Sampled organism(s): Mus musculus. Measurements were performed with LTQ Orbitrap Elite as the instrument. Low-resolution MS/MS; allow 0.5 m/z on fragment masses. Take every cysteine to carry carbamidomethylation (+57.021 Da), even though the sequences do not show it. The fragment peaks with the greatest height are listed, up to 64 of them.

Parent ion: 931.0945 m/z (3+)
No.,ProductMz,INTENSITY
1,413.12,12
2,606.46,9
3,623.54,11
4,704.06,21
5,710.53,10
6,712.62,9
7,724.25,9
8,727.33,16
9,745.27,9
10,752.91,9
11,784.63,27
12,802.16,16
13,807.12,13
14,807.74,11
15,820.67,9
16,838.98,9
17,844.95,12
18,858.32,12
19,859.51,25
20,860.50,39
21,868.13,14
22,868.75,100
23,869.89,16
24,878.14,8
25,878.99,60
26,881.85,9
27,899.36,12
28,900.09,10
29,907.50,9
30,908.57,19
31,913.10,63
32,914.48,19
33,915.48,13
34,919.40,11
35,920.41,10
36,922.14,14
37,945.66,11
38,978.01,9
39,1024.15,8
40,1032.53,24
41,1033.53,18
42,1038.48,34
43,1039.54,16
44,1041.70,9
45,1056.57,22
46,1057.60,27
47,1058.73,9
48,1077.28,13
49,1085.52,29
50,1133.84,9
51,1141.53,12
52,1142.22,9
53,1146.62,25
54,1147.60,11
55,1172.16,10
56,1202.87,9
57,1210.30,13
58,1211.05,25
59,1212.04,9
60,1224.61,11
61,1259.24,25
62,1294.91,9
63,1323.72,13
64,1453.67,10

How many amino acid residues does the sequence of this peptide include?
Length: 25 residues.

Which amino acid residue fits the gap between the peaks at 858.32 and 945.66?
The residue mass of serine (S) is 87.03, which matches the gap of 87.34.

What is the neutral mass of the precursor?
From (m/z − 1.00728) × 3 we get 2790.262 Da.

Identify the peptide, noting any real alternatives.
ASTLHLSQSMPANCFNSSMNSIHEK
Confidence: high

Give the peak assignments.
413.12: y3+; 623.54: b6+; 727.33: y6+ or y12++; 784.63: y13++; 844.95: y22+++; 858.32: y7+; 868.75: y15++; 907.50: b9-H2O+ or y24+++; 908.57: b9-NH3+; 945.66: y8+; 1024.15: b19-H2O++; 1032.53: y9+; 1033.53: y9+ M+1; 1038.48: b10-H2O+; 1039.54: b10-H2O+ M+1; 1041.70: y18++; 1056.57: b10+; 1133.84: b21++; 1141.53: y20++; 1146.62: y10+; 1147.60: y10+ M+1; 1210.30: y21++; 1224.61: b12+; 1453.67: y12+

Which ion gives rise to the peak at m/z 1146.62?
The peak at m/z 1146.62 is assigned to y10+, which represents the last 10 residues (NSSMNSIHEK), charge 1+.

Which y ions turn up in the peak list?
y3, y7, y8, y9, y10, y12, y13, y15, y18, y20, y21 and y22.

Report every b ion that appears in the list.
b6, b10, b12 and b21.

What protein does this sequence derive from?
Centrosomal protein of 55 kDa (Cep55, Q8BT07), residues 146 to 170.